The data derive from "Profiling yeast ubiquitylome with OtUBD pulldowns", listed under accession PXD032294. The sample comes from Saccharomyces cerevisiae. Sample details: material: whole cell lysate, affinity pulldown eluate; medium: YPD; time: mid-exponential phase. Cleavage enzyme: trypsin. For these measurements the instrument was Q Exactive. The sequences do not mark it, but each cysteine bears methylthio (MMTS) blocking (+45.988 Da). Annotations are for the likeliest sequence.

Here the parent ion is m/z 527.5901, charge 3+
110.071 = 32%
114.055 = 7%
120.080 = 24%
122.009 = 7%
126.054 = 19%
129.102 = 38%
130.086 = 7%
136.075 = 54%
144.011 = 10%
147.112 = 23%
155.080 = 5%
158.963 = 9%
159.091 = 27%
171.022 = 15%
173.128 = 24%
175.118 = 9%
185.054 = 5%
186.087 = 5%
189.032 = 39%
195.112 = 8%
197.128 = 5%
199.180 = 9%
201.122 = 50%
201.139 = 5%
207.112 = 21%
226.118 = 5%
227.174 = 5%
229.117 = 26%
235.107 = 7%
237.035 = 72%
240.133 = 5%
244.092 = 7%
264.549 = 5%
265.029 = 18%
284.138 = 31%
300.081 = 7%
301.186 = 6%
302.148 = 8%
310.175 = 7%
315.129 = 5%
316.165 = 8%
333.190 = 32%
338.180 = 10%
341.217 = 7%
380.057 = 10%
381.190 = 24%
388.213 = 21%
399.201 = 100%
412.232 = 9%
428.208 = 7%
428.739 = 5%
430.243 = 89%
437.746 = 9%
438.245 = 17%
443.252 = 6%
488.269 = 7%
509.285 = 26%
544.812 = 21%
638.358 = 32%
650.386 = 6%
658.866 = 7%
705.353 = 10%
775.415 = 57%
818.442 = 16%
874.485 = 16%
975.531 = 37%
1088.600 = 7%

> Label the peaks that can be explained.
147.112 y1; 301.186 y3; 438.245 y4; 638.358 y6; 775.415 y7; 388.213 y7(2+); 874.485 y8; 437.746 y8(2+); 975.531 y9; 488.269 y9(2+); 544.812 y10(2+); 658.866 y12(2+); 265.029 b2; 380.057 b3; 129.102 y1-18; 130.086 y1-17; 428.739 y8-18(2+); 237.035 a2; 338.180 internal TVH; 110.071 immonium H

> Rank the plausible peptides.
DCDIITVHSLHGPK
ID confidence: 0.99
Other contenders: n/a